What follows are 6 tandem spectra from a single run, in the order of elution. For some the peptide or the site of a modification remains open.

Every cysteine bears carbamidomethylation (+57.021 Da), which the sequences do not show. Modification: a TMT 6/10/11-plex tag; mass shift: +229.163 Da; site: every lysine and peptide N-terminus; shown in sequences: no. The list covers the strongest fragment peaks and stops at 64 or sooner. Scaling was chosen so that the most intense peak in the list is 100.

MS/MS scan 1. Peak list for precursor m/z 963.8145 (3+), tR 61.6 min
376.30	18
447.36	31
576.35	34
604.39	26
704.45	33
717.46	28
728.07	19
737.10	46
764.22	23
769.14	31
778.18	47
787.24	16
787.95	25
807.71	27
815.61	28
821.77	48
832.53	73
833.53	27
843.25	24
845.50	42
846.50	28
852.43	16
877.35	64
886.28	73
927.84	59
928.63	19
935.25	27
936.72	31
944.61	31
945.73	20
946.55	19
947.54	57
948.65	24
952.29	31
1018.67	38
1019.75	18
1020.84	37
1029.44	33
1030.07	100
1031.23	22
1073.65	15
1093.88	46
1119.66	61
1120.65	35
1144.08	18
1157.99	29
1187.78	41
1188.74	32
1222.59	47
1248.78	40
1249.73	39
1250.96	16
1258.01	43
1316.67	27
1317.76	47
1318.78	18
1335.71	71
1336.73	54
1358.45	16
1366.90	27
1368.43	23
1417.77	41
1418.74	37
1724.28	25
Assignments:
376.30 y_1
447.36 y_2
704.45 y_4
832.53 y_5
947.54 y_6
1018.67 y_7
1119.66 y_8
1335.71 y_10
737.10 y_11^2
787.24 y_12^2
604.39 b_3
717.46 b_4
845.50 b_5
944.61 b_6
1187.78 b_8
1316.67 b_9
1417.77 b_10
778.18 b_11^2
821.77 b_12^2
886.28 b_13^2
936.72 b_14^2
1029.44 b_16^2
1093.88 b_17^2
1157.99 b_18^2
1258.01 b_20^2
728.07 y_11-H2O^2
769.14 b_11-H2O^2
576.35 y_3 or a_3
1248.78 y_9 or b_20-H2O^2
833.53 y_5 isotope
846.50 b_5 isotope
945.73 b_6 isotope
948.65 y_6 isotope
1019.75 y_7 isotope
1120.65 y_8 isotope
1188.74 b_8 isotope
1336.73 y_10 isotope
1418.74 b_10 isotope
Match: CTILQVQDETHSETADQQEAK
Confidence in the match: near certain, 99%
Not ruled out: none
PTMs: only the fixed ones
Cleavages seen: 17 of 20
Precursor neutral mass: 2888.422 Da

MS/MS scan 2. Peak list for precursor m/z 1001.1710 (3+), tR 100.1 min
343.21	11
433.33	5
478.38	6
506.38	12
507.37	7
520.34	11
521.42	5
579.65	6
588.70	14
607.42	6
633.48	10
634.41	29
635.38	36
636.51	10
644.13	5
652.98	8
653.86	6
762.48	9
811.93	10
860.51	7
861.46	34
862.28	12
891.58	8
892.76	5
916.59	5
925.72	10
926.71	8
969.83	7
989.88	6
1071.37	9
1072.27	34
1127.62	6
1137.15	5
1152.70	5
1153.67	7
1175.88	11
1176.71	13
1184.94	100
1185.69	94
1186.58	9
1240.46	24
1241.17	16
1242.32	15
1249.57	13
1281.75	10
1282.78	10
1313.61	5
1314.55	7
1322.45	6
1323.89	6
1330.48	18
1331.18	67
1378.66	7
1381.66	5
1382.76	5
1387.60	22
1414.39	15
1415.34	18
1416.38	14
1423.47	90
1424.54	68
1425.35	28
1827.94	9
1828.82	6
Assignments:
433.33 y_2
520.34 y_3
633.48 y_4
762.48 y_5
891.58 y_6
1176.71 y_8
811.93 y_12^2
861.46 y_13^2
989.88 y_15^2
1071.37 y_16^2
1330.48 y_20^2
343.21 b_1
506.38 b_2
634.41 b_3
860.51 b_5
1313.61 b_20^2
478.38 a_2
1184.94 y_18^2 or b_17^2
521.42 y_3 isotope
892.76 y_6 isotope
Match: LYQPEYQEVSTEEQ[Deamidated]REEISGK
Confidence in the match: toss-up, 50%
Not ruled out: LYQ[Deamidated]PEYQEVSTEEQREEISGK [long shot, 30%]; LYQPEYQ[Deamidated]EVSTEEQREEISGK [long shot, 5%]
Precursor neutral mass: 3000.491 Da

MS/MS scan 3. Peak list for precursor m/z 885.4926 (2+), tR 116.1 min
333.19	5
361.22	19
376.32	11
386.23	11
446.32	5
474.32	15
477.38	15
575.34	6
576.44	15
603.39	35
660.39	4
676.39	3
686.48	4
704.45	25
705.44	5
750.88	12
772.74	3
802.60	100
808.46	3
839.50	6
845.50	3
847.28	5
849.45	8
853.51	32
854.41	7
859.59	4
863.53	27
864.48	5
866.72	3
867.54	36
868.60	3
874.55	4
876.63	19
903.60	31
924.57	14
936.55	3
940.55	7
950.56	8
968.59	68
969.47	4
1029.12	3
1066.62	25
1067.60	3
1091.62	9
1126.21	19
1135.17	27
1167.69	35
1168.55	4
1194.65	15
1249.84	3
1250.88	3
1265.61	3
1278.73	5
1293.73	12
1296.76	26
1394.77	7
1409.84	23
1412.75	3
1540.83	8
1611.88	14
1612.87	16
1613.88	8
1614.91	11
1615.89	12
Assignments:
376.32 y_1
477.38 y_2
576.44 y_3
802.60 y_5
903.60 y_6
1066.62 y_7
1167.69 y_8
1296.76 y_9
1409.84 y_10
361.22 b_1
474.32 b_2
603.39 b_3
704.45 b_4
867.54 b_5
968.59 b_6
1194.65 b_8
1293.73 b_9
1394.77 b_10
1278.73 y_9-H2O
686.48 b_4-H2O
849.45 b_5-H2O
950.56 b_6-H2O
333.19 a_1
446.32 a_2
676.39 a_4
839.50 a_5
940.55 a_6
876.63 precursor-H2O^2
868.60 b_5 isotope
969.47 b_6 isotope
1067.60 y_7 isotope
1168.55 y_8 isotope
Match: MLETYTPEVTK
Confidence in the match: near certain, 99%
Not ruled out: none
PTMs: only the fixed ones
Cleavages seen: 9 of 10
Precursor neutral mass: 1768.971 Da

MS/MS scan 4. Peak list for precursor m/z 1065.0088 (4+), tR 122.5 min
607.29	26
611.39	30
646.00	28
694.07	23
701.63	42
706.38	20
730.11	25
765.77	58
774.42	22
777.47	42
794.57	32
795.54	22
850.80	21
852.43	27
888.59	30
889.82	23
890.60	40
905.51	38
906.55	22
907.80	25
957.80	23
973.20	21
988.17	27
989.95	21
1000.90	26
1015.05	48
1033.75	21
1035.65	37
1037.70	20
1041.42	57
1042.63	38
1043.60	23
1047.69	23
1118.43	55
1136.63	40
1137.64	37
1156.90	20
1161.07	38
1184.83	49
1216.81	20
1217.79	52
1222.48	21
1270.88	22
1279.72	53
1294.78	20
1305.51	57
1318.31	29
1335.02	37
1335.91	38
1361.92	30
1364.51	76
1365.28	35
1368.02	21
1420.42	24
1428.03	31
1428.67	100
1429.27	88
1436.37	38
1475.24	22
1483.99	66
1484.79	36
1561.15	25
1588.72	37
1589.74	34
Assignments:
607.29 y_5
706.38 y_6
777.47 y_7
905.51 y_8
694.07 y_12^2
1588.72 y_14
988.17 y_18^2
1156.90 y_21^2
1222.48 y_22^2
1335.91 y_24^2
1364.51 y_25^2
1428.03 y_27^2
1561.15 y_29^2
611.39 b_4
774.42 b_5
888.59 b_6
1035.65 b_7
1136.63 b_8
701.63 b_10^2
730.11 b_11^2
850.80 b_14^2
907.80 b_15^2
973.20 b_16^2
1335.02 b_23^2
957.80 b_25^3
1047.69 y_19-H2O^2
906.55 y_8 isotope
1589.74 y_14 isotope
Match: NPAVYNFTHQGAGLNMTVHSALDSDEQSHQAVTEAMR at M+1
Confidence in the match: very likely, 90%
Not ruled out: none
PTMs: only the fixed ones
Cleavages seen: 19 of 36
Precursor neutral mass: 4256.006 Da (M+1 peak)

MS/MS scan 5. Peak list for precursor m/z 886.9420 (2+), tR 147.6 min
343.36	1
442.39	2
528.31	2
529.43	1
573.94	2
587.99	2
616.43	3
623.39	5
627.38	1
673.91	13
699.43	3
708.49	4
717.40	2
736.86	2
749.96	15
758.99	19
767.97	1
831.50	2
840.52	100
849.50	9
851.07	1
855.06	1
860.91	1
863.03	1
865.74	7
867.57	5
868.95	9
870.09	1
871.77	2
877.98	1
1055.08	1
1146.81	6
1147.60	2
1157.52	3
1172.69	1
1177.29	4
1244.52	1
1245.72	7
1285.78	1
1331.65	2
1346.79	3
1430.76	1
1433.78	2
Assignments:
528.31 y_5
627.38 y_6
1157.52 y_10
1331.65 y_12
343.36 b_1
442.39 b_2
616.43 b_4
1146.81 b_8
1245.72 b_9
1346.79 b_10
1433.78 b_11
Match: LVSSPCCIVTSTYG
Confidence in the match: very likely, 90%
Not ruled out: none
PTMs: only the fixed ones
Cleavages seen: 7 of 13
Precursor neutral mass: 1771.869 Da

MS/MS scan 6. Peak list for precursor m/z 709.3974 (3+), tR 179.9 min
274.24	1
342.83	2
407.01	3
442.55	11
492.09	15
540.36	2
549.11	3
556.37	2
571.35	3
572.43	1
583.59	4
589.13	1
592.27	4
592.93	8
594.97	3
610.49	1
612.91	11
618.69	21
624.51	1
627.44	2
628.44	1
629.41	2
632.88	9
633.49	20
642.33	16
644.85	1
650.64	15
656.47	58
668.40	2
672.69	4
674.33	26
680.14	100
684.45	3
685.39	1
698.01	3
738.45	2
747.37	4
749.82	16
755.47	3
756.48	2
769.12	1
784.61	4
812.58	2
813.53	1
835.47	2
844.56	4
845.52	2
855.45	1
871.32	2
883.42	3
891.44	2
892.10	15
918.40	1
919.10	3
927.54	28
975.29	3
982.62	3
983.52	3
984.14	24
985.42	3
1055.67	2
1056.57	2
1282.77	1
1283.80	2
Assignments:
844.56 y_9
571.35 b_4
684.45 b_5
883.42 b_7
442.55 b_7^2
982.62 b_8
492.09 b_8^2
592.27 b_10^2
642.33 b_11^2
749.82 b_13^2
632.88 b_11-H2O^2
656.47 a_5
685.39 b_5 isotope
845.52 y_9 isotope
Match: AQAALQAVNSVQSGNLALAA
Confidence in the match: very likely, 90%
Not ruled out: none
PTMs: only the fixed ones
Cleavages seen: 7 of 19
Precursor neutral mass: 2125.170 Da

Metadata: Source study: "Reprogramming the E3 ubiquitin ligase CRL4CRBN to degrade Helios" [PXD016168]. Biological source: Homo sapiens. The study develops small-molecule molecular glues that reprogram the CRL4-CRBN E3 ligase to degrade the Treg transcription factor Helios. Global proteomics in Jurkat cells treated with DMSO (triplicate) or 1 µM of compound ALV1 or ALV2 for 4 hours assesses degradation selectivity, with all conditions multiplexed in one TMT 11-plex pool analysed as 24 fractions. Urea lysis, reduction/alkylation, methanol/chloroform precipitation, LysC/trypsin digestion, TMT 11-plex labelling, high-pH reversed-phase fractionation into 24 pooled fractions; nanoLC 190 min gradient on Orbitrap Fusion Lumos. Conditions of this sample: run type: fraction series; strain: Jurkat; material: cells; health: T-cell acute lymphoblastic leukemia cell line; time: 4 hours; tmt channels: vehicle (DMSO) x3, ALV1 1 µM, ALV2 1 µM; fraction: 22. Protease: trypsin. Acquisition: CID on Orbitrap Fusion Lumos. The fragment scans are low resolution (about ±0.5 m/z).